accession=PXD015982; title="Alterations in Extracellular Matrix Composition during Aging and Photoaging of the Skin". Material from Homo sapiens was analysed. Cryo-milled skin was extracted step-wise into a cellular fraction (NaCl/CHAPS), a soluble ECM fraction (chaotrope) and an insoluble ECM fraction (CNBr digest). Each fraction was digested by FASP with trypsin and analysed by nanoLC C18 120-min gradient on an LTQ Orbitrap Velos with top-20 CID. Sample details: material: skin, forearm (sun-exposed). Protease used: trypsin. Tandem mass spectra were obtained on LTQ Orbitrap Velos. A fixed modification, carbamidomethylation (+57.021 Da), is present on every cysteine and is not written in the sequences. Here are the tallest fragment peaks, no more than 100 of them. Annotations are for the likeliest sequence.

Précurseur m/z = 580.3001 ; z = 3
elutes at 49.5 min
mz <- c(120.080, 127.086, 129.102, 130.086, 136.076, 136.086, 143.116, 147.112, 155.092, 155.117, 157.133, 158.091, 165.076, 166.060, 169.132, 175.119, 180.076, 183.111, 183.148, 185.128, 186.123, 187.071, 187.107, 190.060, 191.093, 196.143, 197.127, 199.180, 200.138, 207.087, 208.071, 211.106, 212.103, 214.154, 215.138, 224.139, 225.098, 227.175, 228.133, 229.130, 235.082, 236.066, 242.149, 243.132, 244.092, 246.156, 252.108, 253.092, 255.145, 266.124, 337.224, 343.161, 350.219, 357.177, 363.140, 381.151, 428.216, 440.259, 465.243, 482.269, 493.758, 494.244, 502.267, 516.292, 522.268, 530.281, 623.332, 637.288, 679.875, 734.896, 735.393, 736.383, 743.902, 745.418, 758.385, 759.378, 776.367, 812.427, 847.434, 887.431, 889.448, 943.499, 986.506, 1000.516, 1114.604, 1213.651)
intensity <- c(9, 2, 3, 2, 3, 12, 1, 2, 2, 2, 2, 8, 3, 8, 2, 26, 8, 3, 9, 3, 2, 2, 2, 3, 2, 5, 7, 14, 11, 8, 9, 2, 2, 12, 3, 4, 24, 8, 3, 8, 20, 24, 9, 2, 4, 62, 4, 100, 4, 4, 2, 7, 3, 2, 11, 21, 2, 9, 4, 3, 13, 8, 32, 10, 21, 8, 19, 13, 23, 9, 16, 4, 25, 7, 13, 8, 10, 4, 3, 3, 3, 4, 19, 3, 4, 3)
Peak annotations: 175.119 is y1, 246.156 is y2, 522.268 is y4, 637.288 is y5, 502.267 is y8^2, 623.332 is y10^2, 679.875 is y11^2, 743.902 is y12^2, 812.427 is y13^2, 253.092 is b2, 381.151 is b3, 158.091 is y1-17, 229.130 is y2-17, 776.367 is y6-17, 889.448 is y7-17, 986.506 is y8-17, 493.758 is y8-17^2, 734.896 is y12-18^2, 735.393 is y12-17^2, 235.082 is b2-18, 363.140 is b3-18, 465.243 is b8-17^2, 225.098 is a2, 199.180 is LL-28 internal, 214.154 is QL-28 internal, 215.138 is LE-28 internal, 227.175 is LL internal, 242.149 is QL internal, 243.132 is LE internal, 266.124 is HQ internal, 482.269 is PIRD internal, 758.385 is PIRDFE internal, 120.080 is immonium F
Call: DHQLLEPIRDFEAR
Conf.: 99%
Molecular formula: C76H119N23O24
Calculated monoisotopic mass: 1737.8798 Da
Precursor error: -0.8 ppm
Explained intensity: 69%
Bonds covered: 9 of 13
Protein match: Tripartite motif-containing protein 29 (TRIM29, Q14134)
Position in protein: 210-223
Order not shown by the fragments: L5-E6, P7-R9, F11-E12